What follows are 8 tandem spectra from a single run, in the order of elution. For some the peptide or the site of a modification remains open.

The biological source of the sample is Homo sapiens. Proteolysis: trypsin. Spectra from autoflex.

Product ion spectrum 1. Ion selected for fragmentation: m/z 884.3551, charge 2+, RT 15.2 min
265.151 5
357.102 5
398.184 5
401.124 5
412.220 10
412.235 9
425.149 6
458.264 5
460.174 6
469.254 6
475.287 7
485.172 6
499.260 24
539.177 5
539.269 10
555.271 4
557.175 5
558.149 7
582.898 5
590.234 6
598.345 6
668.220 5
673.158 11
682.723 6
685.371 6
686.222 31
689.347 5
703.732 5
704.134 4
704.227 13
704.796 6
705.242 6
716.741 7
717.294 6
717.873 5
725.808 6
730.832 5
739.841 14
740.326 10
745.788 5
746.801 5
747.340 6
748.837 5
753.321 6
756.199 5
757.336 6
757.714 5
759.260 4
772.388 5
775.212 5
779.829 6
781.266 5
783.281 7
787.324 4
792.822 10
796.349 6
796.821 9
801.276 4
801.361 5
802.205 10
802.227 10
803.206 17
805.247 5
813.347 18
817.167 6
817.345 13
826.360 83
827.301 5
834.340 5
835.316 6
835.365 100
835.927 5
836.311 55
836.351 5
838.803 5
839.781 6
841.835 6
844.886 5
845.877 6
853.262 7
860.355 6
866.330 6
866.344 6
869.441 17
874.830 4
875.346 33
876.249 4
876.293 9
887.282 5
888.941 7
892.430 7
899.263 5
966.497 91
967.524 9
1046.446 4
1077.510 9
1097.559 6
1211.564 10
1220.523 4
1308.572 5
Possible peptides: {"S[+79.9663]STSDDEPPSSVSHGAK": 0.45, "SS[+79.9663]TSDDEPPSSVSHGAK": 0.30, "SSTS[+79.9663]DDEPPSSVSHGAK": 0.20}
Too few site-determining ions to place the modification firmly.
Ions assigned, taking the likeliest candidate: 412.235 y4, 499.260 y5, 685.371 y7, 772.388 y8, 869.441 y9, 966.497 y10, 757.336 y15 2+, 558.149 b5, 673.158 b6, 802.205 b7, 899.263 b8, 539.269 y11-H2O 2+, 1308.572 y13-NH3, 748.837 y15-NH3 2+, 460.174 b5-H3PO4, 704.227 b7-H3PO4, 801.276 b8-H3PO4, 835.365 precursor-H3PO4 2+, 875.346 precursor-H2O 2+, 555.271 int(PPSSVS)

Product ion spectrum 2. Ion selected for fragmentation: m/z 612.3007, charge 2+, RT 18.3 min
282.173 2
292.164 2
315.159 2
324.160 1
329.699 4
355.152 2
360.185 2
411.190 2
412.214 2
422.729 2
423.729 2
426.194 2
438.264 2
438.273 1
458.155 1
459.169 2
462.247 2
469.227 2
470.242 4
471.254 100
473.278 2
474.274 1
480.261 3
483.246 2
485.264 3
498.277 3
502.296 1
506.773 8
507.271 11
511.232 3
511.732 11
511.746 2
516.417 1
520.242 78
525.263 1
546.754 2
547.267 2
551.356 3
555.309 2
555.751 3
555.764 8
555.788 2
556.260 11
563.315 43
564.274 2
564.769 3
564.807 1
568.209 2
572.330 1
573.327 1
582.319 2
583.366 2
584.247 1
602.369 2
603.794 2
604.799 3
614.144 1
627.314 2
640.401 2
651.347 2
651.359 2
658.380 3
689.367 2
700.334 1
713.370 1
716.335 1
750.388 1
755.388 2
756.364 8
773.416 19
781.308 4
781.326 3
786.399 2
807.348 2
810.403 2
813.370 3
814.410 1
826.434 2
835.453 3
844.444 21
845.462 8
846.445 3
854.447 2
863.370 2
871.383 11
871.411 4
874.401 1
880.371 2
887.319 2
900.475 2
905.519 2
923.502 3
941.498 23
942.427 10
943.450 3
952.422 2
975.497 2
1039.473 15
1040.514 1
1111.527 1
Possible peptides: {"LAPADGKLS[+79.9663]GSK": 0.65, "LAPADGKLSGS[+79.9663]K": 0.35}
Too few site-determining ions to place the modification firmly.
Ions assigned, taking the likeliest candidate: 458.155 y4, 756.364 y7, 871.383 y8, 942.427 y9, 1039.473 y10, 520.242 y10 2+, 555.764 y11 2+, 525.263 b6, 360.185 y4-H3PO4, 473.278 y5-H3PO4, 658.380 y7-H3PO4, 329.699 y7-H3PO4 2+, 773.416 y8-H3PO4, 844.444 y9-H3PO4, 422.729 y9-H3PO4 2+, 941.498 y10-H3PO4, 471.254 y10-H3PO4 2+, 511.232 y10-H2O 2+, 511.732 y10-NH3 2+, 506.773 y11-H3PO4 2+, 546.754 y11-H2O 2+, 835.453 b9-H3PO4, 563.315 precursor-H3PO4 2+, 603.794 precursor-NH3 2+, 582.319 int(PADGKL)

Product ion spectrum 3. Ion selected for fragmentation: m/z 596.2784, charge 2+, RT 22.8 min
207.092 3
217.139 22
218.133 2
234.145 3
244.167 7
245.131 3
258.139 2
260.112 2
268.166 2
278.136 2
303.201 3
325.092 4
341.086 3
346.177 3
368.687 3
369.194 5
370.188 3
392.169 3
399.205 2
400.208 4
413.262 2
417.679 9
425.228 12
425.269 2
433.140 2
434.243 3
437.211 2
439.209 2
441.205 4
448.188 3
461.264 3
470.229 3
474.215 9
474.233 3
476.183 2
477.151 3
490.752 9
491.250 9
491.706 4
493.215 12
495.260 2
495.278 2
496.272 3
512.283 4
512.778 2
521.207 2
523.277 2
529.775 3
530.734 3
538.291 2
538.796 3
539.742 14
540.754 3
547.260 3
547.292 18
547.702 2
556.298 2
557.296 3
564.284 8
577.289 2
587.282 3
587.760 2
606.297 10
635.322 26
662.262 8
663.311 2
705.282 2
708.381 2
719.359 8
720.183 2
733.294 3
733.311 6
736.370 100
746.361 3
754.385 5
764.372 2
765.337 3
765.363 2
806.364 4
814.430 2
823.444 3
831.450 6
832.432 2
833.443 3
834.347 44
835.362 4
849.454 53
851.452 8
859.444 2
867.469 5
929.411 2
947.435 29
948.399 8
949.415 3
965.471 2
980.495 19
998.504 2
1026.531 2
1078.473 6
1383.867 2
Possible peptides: {"IMITAS[+79.9663]HNPK": 0.99}
Error: -8.1 ppm
Ions assigned: 244.167 y2, 495.260 y4, 662.262 y5, 733.311 y6, 947.435 y8, 474.215 y8 2+, 1078.473 y9, 539.742 y9 2+, 245.131 b2, 834.347 b7, 417.679 b7 2+, 948.399 b8, 564.284 y5-H3PO4, 635.322 y6-H3PO4, 849.454 y8-H3PO4, 929.411 y8-H2O, 425.228 y8-H3PO4 2+, 980.495 y9-H3PO4, 490.752 y9-H3PO4 2+, 530.734 y9-H2O 2+, 512.283 b5-H2O, 736.370 b7-H3PO4, 368.687 b7-H3PO4 2+, 474.233 b9-H3PO4 2+, 217.139 a2, 806.364 a7, 547.292 precursor-H3PO4 2+, 587.282 precursor-H2O 2+, 587.760 precursor-NH3 2+, 346.177 int(MIT), 477.151 int(TAS[+79.9663]H), 491.250 y9-H3PO4 2+ iso1

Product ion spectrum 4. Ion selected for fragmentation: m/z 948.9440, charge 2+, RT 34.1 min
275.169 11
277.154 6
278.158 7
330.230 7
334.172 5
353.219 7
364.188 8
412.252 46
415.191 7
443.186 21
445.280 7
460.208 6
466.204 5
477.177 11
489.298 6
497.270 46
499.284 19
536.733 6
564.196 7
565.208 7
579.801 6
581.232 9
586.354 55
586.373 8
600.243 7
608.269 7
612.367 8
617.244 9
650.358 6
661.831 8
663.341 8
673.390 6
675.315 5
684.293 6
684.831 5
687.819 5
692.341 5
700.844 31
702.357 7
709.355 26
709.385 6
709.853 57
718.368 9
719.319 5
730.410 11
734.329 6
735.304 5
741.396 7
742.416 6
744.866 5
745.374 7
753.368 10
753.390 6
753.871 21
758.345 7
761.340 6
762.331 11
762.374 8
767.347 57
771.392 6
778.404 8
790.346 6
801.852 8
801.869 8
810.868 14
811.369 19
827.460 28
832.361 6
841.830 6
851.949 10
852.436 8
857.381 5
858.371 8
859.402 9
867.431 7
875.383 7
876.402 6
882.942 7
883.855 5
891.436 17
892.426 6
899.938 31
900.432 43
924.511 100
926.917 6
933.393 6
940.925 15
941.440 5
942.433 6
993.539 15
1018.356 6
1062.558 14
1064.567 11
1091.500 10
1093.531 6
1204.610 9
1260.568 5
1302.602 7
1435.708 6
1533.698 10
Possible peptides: {"YLSPSGNSS[+79.9663]PPGSPTLQK": 0.95}
Error: +3.6 ppm
Ions assigned: 275.169 y2, 489.298 y4, 586.354 y5, 673.390 y6, 730.410 y7, 827.460 y8, 924.511 y9, 1091.500 y10, 675.315 y13 2+, 1533.698 y15, 767.347 y15 2+, 810.868 y16 2+, 277.154 b2, 364.188 b3, 993.539 y10-H3PO4, 497.270 y10-H3PO4 2+, 1435.708 y15-H3PO4, 718.368 y15-H3PO4 2+, 758.345 y15-H2O 2+, 801.869 y16-H2O 2+, 875.383 b9-H3PO4, 899.938 precursor-H3PO4 2+, 443.186 int(PSGNS), 811.369 y16 2+ iso1

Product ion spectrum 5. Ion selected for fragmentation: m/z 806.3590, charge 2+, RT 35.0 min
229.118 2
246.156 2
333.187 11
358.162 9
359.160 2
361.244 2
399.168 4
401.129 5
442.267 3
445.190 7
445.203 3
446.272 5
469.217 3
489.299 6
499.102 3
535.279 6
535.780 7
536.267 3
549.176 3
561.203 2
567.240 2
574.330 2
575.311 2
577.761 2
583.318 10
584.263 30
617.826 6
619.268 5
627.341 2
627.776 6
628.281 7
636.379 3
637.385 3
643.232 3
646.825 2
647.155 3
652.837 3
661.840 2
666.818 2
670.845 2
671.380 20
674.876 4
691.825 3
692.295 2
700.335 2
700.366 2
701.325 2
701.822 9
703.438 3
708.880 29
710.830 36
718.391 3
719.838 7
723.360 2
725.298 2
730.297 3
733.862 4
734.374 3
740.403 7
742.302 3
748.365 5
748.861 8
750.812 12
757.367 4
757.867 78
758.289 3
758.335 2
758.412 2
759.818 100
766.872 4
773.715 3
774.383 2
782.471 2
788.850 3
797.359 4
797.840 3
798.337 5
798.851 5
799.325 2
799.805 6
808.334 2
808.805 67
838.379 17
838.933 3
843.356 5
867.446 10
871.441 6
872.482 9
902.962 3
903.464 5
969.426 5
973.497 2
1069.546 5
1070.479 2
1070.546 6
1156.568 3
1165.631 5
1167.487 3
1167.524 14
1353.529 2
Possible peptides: {"IDESPTMS[+79.9663]PQLSAR": 0.99}
Error: +1.4 ppm
Ions assigned: 246.156 y2, 333.187 y3, 446.272 y4, 574.330 y5, 671.380 y6, 838.379 y7, 969.426 y8, 1070.479 y9, 1167.524 y10, 584.263 y10 2+, 627.776 y11 2+, 692.295 y12 2+, 229.118 b2, 358.162 b3, 445.190 b4, 740.403 y7-H3PO4, 871.441 y8-H3PO4, 1069.546 y10-H3PO4, 535.279 y10-H3PO4 2+, 1156.568 y11-H3PO4, 619.268 y11-NH3 2+, 843.356 b8-H3PO4, 757.367 precursor-H3PO4 2+, 797.359 precursor-H2O 2+, 797.840 precursor-NH3 2+, 535.780 y10-H3PO4 2+ iso1, 628.281 y11 2+ iso1, 798.337 precursor-NH3 2+ iso1, 1070.546 y10-H3PO4 iso1

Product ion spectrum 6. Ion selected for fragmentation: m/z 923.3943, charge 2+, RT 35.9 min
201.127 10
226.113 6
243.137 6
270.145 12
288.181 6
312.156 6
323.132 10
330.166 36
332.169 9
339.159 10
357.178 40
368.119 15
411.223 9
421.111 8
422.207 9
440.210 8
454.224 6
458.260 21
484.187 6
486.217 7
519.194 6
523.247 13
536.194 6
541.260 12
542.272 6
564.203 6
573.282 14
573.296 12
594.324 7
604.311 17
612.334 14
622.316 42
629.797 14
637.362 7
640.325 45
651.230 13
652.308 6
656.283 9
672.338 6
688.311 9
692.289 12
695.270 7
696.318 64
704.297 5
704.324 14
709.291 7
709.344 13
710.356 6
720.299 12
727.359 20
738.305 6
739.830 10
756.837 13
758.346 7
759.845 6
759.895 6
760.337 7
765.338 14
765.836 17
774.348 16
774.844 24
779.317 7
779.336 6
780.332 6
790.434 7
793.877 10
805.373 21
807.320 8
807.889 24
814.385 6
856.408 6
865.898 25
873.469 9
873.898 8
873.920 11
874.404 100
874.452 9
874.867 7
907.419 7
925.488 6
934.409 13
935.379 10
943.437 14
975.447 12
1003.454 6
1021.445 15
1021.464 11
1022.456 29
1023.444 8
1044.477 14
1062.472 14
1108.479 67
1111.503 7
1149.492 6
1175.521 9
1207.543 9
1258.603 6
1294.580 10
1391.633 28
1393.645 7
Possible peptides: {"SIS[+79.9663]SPSVSSETMDKPVD": 0.65, "S[+79.9663]ISSPSVSSETMDKPVD": 0.25, "SISS[+79.9663]PSVSSETMDKPVD": 0.10}
Too few site-determining ions to place the modification firmly.
Ions assigned, taking the likeliest candidate: 330.166 y3, 458.260 y4, 573.282 y5, 704.324 y6, 805.373 y7, 934.409 y8, 1021.445 y9, 1108.479 y10, 1207.543 y11, 1294.580 y12, 1391.633 y13, 696.318 y13 2+, 739.830 y14 2+, 368.119 b3, 738.305 b7, 312.156 y3-H2O, 774.348 y15-H3PO4 2+, 270.145 b3-H3PO4, 357.178 b4-H3PO4, 454.224 b5-H3PO4, 541.260 b6-H3PO4, 640.325 b7-H3PO4, 720.299 b7-H2O, 727.359 b8-H3PO4, 807.320 b8-H2O, 814.385 b9-H3PO4, 943.437 b10-H3PO4, 1044.477 b11-H3PO4, 1175.521 b12-H3PO4, 758.346 b15-H3PO4 2+, 807.889 b16-H3PO4 2+, 874.404 precursor-H3PO4 2+, 774.844 y15-H3PO4 2+ iso1

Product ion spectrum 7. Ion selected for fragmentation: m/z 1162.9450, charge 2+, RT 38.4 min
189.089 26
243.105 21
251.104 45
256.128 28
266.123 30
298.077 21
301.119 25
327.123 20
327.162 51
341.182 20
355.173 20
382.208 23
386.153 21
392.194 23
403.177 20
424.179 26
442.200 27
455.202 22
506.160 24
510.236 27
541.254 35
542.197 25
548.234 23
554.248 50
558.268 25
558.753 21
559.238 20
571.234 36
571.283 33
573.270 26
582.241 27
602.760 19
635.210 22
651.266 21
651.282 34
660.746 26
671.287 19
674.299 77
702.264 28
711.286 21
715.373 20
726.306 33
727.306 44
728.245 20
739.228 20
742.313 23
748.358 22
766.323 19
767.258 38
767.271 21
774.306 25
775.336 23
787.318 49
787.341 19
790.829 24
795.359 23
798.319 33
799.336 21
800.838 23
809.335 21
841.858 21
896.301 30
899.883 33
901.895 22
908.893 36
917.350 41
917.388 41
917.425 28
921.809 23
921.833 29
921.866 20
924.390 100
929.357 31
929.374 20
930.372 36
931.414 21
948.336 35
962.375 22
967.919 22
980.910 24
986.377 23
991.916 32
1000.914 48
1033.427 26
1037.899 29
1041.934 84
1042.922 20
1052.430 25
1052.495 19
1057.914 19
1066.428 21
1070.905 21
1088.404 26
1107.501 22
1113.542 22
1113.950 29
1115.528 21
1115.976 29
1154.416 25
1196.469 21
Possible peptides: {"SGT[+79.9663]PTQDEMMDKPTSSSVDTM": 0.50, "SGTPT[+79.9663]QDEMMDKPTSSSVDTM": 0.25, "S[+79.9663]GTPTQDEMMDKPTSSSVDTM": 0.15}
Too few site-determining ions to place the modification firmly.
Ions assigned, taking the likeliest candidate: 251.104 y2, 726.306 y7, 924.390 y9, 1052.495 y10, 767.258 b7, 896.301 b8, 1037.899 b19 2+, 809.335 y8-H2O, 991.916 y18-NH3 2+, 1041.934 y19-H3PO4 2+, 506.160 b5-H2O, 554.248 b6-H3PO4, 635.210 b6-NH3, 798.319 b8-H3PO4, 929.374 b9-H3PO4, 921.866 b17-H2O 2+, 931.414 b18-H3PO4 2+, 298.077 a3, 1113.950 precursor-H3PO4 2+, 1154.416 precursor-NH3 2+, 341.182 int(DKP), 571.234 int(PTQDE)

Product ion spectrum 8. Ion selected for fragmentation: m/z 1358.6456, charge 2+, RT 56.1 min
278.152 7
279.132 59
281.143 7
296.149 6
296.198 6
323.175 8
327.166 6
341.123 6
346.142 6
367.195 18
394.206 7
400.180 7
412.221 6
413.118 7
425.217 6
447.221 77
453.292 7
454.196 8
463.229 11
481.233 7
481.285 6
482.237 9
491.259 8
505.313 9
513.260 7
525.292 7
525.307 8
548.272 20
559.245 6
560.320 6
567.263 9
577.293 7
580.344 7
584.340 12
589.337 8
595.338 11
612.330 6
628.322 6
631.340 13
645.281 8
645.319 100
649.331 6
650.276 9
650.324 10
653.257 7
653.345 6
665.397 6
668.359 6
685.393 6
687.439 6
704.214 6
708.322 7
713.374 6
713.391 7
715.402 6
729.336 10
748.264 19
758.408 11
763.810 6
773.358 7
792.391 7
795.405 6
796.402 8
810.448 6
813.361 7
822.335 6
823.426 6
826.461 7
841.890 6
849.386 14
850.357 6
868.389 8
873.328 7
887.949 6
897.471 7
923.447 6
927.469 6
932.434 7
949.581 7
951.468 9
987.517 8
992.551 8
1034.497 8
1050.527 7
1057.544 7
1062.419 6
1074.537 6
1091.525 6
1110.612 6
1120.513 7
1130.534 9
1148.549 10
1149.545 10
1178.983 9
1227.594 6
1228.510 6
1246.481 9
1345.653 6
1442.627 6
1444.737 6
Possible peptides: {"GPPAASPAMSPTT[+79.9663]PVVTGATSLPTPAPY": 0.40, "GPPAASPAMS[+79.9663]PTTPVVTGATSLPTPAPY": 0.40, "GPPAASPAMSPT[+79.9663]TPVVTGATSLPTPAPY": 0.05}
Too few site-determining ions to place the modification firmly.
Ions assigned, taking the likeliest candidate: 279.132 y2, 447.221 y4, 548.272 y5, 645.319 y6, 758.408 y7, 1074.537 y11, 394.206 b5, 481.233 b6, 649.331 b8, 1442.627 b15, 463.229 b6-H2O, 849.386 b10-H2O, 1228.510 b13-H2O, 327.166 int(PAAS), 367.195 int(PTPA)